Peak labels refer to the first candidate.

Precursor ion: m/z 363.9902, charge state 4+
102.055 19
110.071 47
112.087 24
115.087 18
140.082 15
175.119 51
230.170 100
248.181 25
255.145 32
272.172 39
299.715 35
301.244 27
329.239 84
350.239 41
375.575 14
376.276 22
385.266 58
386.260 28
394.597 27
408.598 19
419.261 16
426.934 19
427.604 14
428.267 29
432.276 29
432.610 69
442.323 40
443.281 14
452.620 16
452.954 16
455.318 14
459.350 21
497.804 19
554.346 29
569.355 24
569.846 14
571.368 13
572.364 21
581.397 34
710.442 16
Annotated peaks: y1+ +R (175.12) | y2+ +P (272.17) | y5++ +EPK(+229.16) (428.27) | y7+++ +IR (375.58) | b1+ +(+229.16)-V (329.24) | b2+ +I (442.32) | b3++ +R (299.72) | b6+++ +EPK(+229.16) (394.60) | y2-NH3+ (255.15) | y5-H2O++ (419.26) | y6-NH3++ (497.80) | y7-NH3++ (554.35) | b3-NH3+ (581.40) | b4-NH3+ (710.44) | a1+ (301.24) | PK(+229.16) internal (455.32) | Imm-E (102.06) | Imm-R-NH3 (112.09) | cleaved tag (230.17)
Leading candidate: (+229.16)-VIREPK(+229.16)PR, 95%
Mods: a TMT 6/10/11-plex tag on the N-terminus and a TMT 6/10/11-plex tag on K6 | Elemental formula: C60[13C]8H119N17[15N]2O15 | Calculated monoisotopic mass: 1451.9342 Da | Bond coverage: 5 of 7 | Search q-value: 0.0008 | Organism: Homo sapiens | Observed mass: 1451.932 Da

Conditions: Organism(s): Homo sapiens. Conditions of this sample: material: sperm from semen; clinical group: normal. Proteolysis was carried out with trypsin. MS instrument: Orbitrap Fusion | fragmentation: HCD.